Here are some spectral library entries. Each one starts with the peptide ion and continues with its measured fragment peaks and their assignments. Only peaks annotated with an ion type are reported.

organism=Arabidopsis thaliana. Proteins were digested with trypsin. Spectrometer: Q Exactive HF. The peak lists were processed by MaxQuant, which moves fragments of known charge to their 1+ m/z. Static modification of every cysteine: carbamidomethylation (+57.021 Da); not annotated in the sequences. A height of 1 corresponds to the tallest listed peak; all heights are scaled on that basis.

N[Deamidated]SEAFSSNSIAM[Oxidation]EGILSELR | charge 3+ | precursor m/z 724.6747
173.13; I=0.040 (internal-SI-CO) / 175.07; I=0.082 (a2) / 175.12; I=0.149 (y1) / 185.06; I=0.076 (b2-H2O) /
187.07; I=0.027 (internal-EG) / 199.07; I=0.043 (internal-SE-H2O) / 201.09; I=0.034 (internal-EA) / 201.12; I=0.035 (internal-SI) /
202.08; I=0.051 (internal-SN) / 203.07; I=0.132 (b2) / 217.08; I=0.030 (internal-SE) / 219.08; I=0.118 (internal-AM[Oxidation]) /
249.09; I=0.027 (internal-M[Oxidation]E-CO) / 271.10; I=0.039 (internal-SSN-H2O) / 277.09; I=0.096 (internal-M[Oxidation]E) / 288.20; I=0.244 (y2) /
289.11; I=0.039 (internal-SSN) / 314.10; I=0.210 (b3-H2O) / 332.11; I=0.155 (b3) / 334.11; I=0.053 (internal-M[Oxidation]EG) /
375.15; I=0.042 (a4) / 376.14; I=0.050 (internal-SSNS) / 385.13; I=0.185 (b4-H2O) / 403.15; I=0.271 (b4) /
405.14; I=0.068 (internal-AM[Oxidation]EG) / 417.25; I=0.129 (y3) / 419.19; I=0.038 (internal-SIAM[Oxidation]) / 500.27; I=0.036 (y9-CH4SO^2) /
504.28; I=0.658 (y4) / 522.22; I=0.105 (a5) / 532.28; I=0.052 (y9^2) / 535.80; I=0.051 (y10-CH4SO^2) /
550.21; I=0.147 (b5) / 567.79; I=0.035 (y10^2) / 617.36; I=1.000 (y5) / 619.24; I=0.081 (b6-H2O) /
637.24; I=0.059 (b6) / 706.27; I=0.042 (b7-H2O) / 730.45; I=0.234 (y6) / 787.47; I=0.861 (y7) /
820.31; I=0.026 (b8-H2O) / 838.32; I=0.038 (b8) / 898.50; I=0.079 (y8-H2O) / 907.35; I=0.116 (b9-H2O) /
908.34; I=0.073 (b9-NH3) / 916.51; I=0.578 (y8) / 925.35; I=0.255 (b9) / 999.55; I=0.165 (y9-CH4SO) /
1020.43; I=0.043 (b10-H2O) / 1021.42; I=0.035 (b10-NH3) / 1038.44; I=0.035 (b10) / 1063.55; I=0.300 (y9) /
1070.58; I=0.334 (y10-CH4SO) / 1092.46; I=0.033 (b11-NH3) / 1109.48; I=0.108 (b11) / 1116.56; I=0.029 (y10-H2O) /
1134.58; I=0.578 (y10) / 1247.65; I=0.055 (y11)
Probability correct: 99%